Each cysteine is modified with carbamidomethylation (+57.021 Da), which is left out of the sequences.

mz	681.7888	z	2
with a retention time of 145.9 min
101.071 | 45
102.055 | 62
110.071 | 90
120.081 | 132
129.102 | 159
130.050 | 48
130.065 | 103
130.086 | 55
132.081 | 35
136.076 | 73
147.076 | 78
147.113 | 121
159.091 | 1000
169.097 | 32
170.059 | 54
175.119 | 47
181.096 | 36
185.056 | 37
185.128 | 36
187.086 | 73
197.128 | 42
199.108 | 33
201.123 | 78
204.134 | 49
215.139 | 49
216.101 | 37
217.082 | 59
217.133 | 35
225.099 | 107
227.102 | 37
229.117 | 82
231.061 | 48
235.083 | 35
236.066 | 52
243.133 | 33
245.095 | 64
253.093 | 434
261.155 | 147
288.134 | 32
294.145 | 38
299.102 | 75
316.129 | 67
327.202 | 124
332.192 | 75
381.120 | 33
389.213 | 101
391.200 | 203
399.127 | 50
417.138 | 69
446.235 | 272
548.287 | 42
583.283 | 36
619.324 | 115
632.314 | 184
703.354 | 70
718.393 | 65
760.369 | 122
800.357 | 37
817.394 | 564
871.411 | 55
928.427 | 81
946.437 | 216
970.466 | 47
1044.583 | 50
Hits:
  DDWEGGAWGGAGGK 99%
Modifications: none | Elemental formula: C59H79N17O21 | Monoisotopic mass: 1361.5636 Da | Explained intensity: 54% | Bond coverage: 12 of 13 | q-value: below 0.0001 | Source protein: KH domain-containing, RNA-binding, signal transduction-associated protein 1 (khdrbs1a, Q6NW56) | Position in protein: 339-352 | Taxon: Danio rerio | Neutral mass: 1361.563 Da
Peaks accounted for:
101.071 | 45 [?]
102.055 | 62 [imm(E)]
110.071 | 90 [?]
120.081 | 132 [?]
129.102 | 159 [y1-H2O]
130.050 | 48 [?]
130.065 | 103 [?]
130.086 | 55 [y1-NH3]
132.081 | 35 [?]
136.076 | 73 [?]
147.076 | 78 [?]
147.113 | 121 [y1]
159.091 | 1000 [imm(W)]
169.097 | 32 [?]
170.059 | 54 [?]
175.119 | 47 [?]
181.096 | 36 [?]
185.056 | 37 [?]
185.128 | 36 [?]
187.086 | 73 [?]
197.128 | 42 [?]
199.108 | 33 [?]
201.123 | 78 [?]
204.134 | 49 [y2]
215.139 | 49 [?]
216.101 | 37 [?]
217.082 | 59 [?]
217.133 | 35 [?]
225.099 | 107 [?]
227.102 | 37 [?]
229.117 | 82 [?]
231.061 | 48 [b2]
235.083 | 35 [?]
236.066 | 52 [?]
243.133 | 33 [?]
245.095 | 64 [?]
253.093 | 434 [?]
261.155 | 147 [y3]
288.134 | 32 [int. WE-CO]
294.145 | 38 [?]
299.102 | 75 [?]
316.129 | 67 [int. WE]
327.202 | 124 [?]
332.192 | 75 [y4]
381.120 | 33 [?]
389.213 | 101 [y5]
391.200 | 203 [?]
399.127 | 50 [b3-H2O]
417.138 | 69 [b3]
446.235 | 272 [y6]
548.287 | 42 [?]
583.283 | 36 [?]
619.324 | 115 [?]
632.314 | 184 [y7]
703.354 | 70 [y8]
718.393 | 65 [?]
760.369 | 122 [y9]
800.357 | 37 [?]
817.394 | 564 [y10]
871.411 | 55 [?]
928.427 | 81 [y11-H2O]
946.437 | 216 [y11]
970.466 | 47 [?]
1044.583 | 50 [?]

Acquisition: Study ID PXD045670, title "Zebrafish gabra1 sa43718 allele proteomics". The analysed material came from Danio rerio. Proteomics of whole brain homogenates from zebrafish larvae carrying the gabra1 sa43718 nonsense allele compared with wildtype siblings. Pools of nine brains per genotype with two biological replicates were analysed to find proteins with abnormal expression after loss of gabra1 function. Experimental condition: material: whole brain homogenate. enzyme=trypsin. Which instrument? Q Exactive.